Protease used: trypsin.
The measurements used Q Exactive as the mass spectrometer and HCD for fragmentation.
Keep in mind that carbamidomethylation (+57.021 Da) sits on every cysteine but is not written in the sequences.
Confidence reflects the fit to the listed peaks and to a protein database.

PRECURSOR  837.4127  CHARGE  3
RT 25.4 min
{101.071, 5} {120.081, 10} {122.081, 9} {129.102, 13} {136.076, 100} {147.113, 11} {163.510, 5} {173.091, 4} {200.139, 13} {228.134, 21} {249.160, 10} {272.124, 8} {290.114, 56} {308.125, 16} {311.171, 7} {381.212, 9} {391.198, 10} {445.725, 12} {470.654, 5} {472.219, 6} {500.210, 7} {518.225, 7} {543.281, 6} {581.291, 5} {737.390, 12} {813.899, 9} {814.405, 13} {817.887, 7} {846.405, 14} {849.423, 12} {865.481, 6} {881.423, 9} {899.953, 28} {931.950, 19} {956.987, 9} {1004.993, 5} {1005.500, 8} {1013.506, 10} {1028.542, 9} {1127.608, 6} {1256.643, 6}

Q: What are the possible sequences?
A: GSYLNITAGTM[Oxidation]EEVYKRAEYAK, 99%

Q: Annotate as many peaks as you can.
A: y1-H2O at 129.102, imm. Y at 136.076, y1 at 147.113, internal-TA at 173.091, y2-H2O at 200.139, internal-LN at 228.134, b3-H2O at 290.114, b3 at 308.125, y3 at 381.212, internal-YLN at 391.198, b5-NH3 at 518.225, y5 at 581.291, y6 at 737.390, y15-CH4SO²⁺ at 849.423, y7 at 865.481, y15²⁺ at 881.423, y16-CH4SO²⁺ at 899.953, y16²⁺ at 931.950, y8 at 1028.542, y9 at 1127.608, y10 at 1256.643

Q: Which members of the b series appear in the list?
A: b3.